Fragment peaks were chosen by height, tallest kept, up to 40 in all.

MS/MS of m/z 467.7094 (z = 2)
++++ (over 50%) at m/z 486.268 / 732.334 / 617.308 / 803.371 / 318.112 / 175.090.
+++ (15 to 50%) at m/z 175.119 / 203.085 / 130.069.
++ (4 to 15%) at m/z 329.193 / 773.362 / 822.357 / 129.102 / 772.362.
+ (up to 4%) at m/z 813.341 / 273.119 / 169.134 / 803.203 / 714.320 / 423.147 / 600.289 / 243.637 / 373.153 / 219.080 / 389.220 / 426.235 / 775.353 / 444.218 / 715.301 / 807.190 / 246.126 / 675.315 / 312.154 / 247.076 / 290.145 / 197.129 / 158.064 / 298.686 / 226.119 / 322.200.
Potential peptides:
1. MADMPVDR, firm, 99%
Molecular formula: C37H63N11O13S2 | Error: -0.6 ppm | Share of listed intensity explained: 89% | Source protein: Uncharacterized protein LOC113491784 (LOC113491784, A0A7E5V8Y1) | Residues: 263-270 | Protein's organism: Trichoplusia ni
Peak labels: {"y4": 486.268, "y6": 732.334, "y5": 617.308, "y7": 803.371, "b3": 318.112, "a2": 175.090, "y1": 175.119, "b2": 203.085, "y2-NH3": 273.119, "internal PV-CO": 169.134, "y6-H2O": 714.320, "y4^2+": 243.637, "internal DM-CO": 219.080, "y6-NH3": 715.301, "internal PVD": 312.154, "internal DM": 247.076, "y2": 290.145, "internal PV": 197.129}

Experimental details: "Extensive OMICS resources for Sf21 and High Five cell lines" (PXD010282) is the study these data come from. The study covers Spodoptera frugiperda and Trichoplusia ni. Conditions of this sample: strain: High Five; material: cells; extract: tryptic peptides, high pH reversed-phase prefractionated; method: MaxQuant Andromeda peak list, HCD FTMS. Proteolysis was carried out with trypsin. The peak lists were processed by MaxQuant, which moves fragments of known charge to their 1+ m/z.